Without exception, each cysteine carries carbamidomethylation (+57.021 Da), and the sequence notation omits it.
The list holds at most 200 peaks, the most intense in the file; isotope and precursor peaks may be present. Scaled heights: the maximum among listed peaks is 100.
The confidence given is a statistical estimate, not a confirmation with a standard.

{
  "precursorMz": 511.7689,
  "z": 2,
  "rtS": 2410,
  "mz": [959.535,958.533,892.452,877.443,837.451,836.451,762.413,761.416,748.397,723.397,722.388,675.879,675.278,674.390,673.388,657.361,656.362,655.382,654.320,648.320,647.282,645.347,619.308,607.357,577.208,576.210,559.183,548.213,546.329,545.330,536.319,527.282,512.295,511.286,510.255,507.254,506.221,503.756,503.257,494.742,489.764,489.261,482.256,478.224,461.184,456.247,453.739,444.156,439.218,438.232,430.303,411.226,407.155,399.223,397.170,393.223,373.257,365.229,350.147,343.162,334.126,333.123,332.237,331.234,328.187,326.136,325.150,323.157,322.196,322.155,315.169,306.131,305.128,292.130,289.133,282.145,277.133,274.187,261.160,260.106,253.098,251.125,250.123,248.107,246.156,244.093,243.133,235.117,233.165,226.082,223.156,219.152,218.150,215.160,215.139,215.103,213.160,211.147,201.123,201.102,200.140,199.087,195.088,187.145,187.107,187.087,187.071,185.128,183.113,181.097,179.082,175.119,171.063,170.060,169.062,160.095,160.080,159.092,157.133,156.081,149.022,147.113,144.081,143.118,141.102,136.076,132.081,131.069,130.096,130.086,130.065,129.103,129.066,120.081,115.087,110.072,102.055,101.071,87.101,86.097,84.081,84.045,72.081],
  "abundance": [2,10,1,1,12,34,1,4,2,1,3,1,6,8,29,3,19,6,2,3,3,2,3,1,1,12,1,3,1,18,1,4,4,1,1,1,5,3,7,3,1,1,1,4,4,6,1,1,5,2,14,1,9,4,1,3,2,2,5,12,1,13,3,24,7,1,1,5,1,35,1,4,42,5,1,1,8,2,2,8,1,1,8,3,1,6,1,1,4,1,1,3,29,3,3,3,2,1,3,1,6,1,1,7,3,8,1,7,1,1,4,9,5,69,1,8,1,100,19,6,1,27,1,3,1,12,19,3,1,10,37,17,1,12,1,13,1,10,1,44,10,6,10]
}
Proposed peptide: WYQDVLAK [very high, 99%]
Modified residues: none
Share of listed intensity explained: 60%
Bond coverage: 7 of 7
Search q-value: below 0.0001
Protein: Proline--tRNA ligase (proS, Q0RBM4)
Location: 14-21
Organism: Frankia alni
Observed mass: 1021.523 Da
Residues whose order the peaks leave open: none
Assigned peaks: 72.08 is V immonium, 84.05 is Q-NH3 immonium, 84.08 is K-NH3 immonium, 86.10 is L/I immonium, 87.10 is L/I immonium isotope, 101.07 is Q immonium, 129.10 is y1-H2O+, 130.09 is y1-NH3+, 136.08 is Y immonium, 147.11 is y1+, 157.13 is internal LA-CO, 159.09 is W immonium, 160.10 is W immonium isotope, 185.13 is internal LA, 187.11 is internal DV-CO, 200.14 is y2-H2O+, 201.12 is y2-NH3+, 213.16 is internal VL, 215.10 is internal DV, 218.15 is y2+, 219.15 is y2+ isotope, 244.09 is internal QD, 292.13 is internal YQ, 322.16 is a2+, 323.16 is a2+ isotope, 328.19 is internal DVL, 331.23 is y3+, 332.24 is y3+ isotope, 343.16 is internal QDV, 350.15 is b2+, 399.22 is internal DVLA, 407.16 is internal YQD, 430.30 is y4+, 456.25 is internal QDVL, 461.18 is b3-NH3+, 503.26 is precursor-NH3++, 503.76 is precursor-NH3++ isotope, 506.22 is internal YQDV, 545.33 is y5+, 546.33 is y5+ isotope, 576.21 is b4-NH3+, 655.38 is y6-H2O+, 656.36 is y6-NH3+, 657.36 is y6-NH3+ isotope, 673.39 is y6+, 674.39 is y6+ isotope, 675.28 is b5-NH3+, 836.45 is y7+, 837.45 is y7+ isotope

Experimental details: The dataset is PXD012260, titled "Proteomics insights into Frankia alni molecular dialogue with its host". The sample comes from Frankia alni ACN14a. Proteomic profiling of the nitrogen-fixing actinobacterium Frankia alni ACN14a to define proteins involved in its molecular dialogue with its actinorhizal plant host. Sample conditions: strain: ACN14a. Proteolytic enzyme: trypsin. The mass spectrometer was Q Exactive.